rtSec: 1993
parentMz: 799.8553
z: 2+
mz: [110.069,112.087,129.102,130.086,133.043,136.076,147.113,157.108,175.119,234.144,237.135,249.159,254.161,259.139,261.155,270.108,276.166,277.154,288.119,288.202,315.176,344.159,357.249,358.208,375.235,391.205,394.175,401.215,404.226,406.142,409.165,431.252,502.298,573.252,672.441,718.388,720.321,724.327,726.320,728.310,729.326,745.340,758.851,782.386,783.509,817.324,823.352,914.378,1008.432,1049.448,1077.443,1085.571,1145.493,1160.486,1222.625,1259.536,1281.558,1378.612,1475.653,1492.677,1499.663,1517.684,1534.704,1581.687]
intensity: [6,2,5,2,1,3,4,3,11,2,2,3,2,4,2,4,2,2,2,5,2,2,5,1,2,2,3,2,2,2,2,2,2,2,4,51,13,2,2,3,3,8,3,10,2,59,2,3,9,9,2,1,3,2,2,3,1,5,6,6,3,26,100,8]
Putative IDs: {"RPSSNC[Carbamidomethyl]DPYM[Oxidation]VTR": "99%"}
Modifications: carbamidomethylation on C6 and oxidation on M10
Bond coverage: 7 of 12
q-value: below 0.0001
Protein match: Glutamine synthetase (G4V9E4)
Location: 344-356
Organism: Schistosoma mansoni
Peak labels: {"175.119": "y1", "276.166": "y2", "375.235": "y3", "782.386": "y6", "254.161": "b2", "817.324": "b7", "409.165": "b7^2", "914.378": "b8", "1077.443": "b9", "157.108": "y1-18", "259.139": "y2-17", "358.208": "y3-17", "718.388": "y6-64", "1281.558": "y11-64", "1378.612": "y12-64", "237.135": "b2-17", "1160.486": "b10-64", "1049.448": "a9", "112.087": "imm R-17", "133.043": "imm C(cam)", "136.076": "imm Y"}

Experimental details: Organism of origin: Schistosoma mansoni. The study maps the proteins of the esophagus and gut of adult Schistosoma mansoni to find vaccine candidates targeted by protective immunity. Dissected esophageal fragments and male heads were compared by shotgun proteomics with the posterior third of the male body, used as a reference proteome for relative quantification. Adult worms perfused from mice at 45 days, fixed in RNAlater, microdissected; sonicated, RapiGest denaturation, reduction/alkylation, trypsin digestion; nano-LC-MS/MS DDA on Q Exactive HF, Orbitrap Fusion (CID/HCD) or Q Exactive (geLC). Conditions of this sample: material: male head; time: adult, 45 days after mouse infection; sex: male. Enzymatic digestion was performed using trypsin.